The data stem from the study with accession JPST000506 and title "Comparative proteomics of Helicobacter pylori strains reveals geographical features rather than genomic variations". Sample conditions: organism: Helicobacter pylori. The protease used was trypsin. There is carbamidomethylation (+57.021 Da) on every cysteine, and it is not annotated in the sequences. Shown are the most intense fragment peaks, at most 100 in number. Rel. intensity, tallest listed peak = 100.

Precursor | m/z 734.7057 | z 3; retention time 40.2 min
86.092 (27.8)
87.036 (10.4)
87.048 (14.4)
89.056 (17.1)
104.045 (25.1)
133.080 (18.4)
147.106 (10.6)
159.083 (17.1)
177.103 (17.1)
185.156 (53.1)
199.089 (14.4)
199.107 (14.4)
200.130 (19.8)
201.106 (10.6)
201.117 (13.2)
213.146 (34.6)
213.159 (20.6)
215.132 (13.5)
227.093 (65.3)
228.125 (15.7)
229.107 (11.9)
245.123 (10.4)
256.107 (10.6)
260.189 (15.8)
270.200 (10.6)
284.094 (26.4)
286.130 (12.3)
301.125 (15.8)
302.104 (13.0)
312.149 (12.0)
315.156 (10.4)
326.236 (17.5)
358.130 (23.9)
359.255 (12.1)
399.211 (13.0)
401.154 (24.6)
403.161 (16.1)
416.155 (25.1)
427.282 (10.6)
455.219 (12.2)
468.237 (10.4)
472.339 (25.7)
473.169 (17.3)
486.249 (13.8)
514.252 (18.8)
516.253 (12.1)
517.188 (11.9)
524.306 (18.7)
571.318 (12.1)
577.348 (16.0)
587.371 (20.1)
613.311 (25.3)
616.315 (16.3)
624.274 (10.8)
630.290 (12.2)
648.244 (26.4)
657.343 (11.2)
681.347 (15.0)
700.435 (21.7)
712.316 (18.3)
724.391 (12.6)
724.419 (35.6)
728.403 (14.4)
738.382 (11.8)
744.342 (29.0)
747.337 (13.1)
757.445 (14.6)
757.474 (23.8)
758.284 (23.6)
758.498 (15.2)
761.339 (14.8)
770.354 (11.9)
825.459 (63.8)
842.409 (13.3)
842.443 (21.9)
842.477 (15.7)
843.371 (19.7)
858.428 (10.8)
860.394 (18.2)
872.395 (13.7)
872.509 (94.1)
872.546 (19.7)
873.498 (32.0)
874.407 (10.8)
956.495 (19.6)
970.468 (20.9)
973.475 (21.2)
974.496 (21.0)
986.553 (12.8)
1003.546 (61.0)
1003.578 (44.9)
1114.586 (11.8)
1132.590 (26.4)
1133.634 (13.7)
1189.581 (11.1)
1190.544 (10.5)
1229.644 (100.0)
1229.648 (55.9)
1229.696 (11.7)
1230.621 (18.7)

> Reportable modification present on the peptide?
Yes. To report: deamidation on N12.

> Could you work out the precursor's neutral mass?
That works out to 2201.095 Da: (m/z − 1.00728) × 3.

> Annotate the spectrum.
- 587.371: y5
- 757.474: y7
- 872.509: y8
- 1003.546: y9
- 1132.590: y10
- 1229.644: y11
- 213.159: b2
- 728.403: b6
- 842.443: b7
- 973.475: b8
- 1114.586: y10-H2O
- 524.306: b5-H2O
- 403.161: internal-TDW
- 416.155: internal-DWN
- 473.169: internal-PEMN(deam)

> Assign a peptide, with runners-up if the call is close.
VLITDWNMPEMN(deam)GLDLVIK
Reliability: 0.99

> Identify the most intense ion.
m/z 1229.644: y11, the last 11 residues (PEMNGLDLVIK), charge 1+.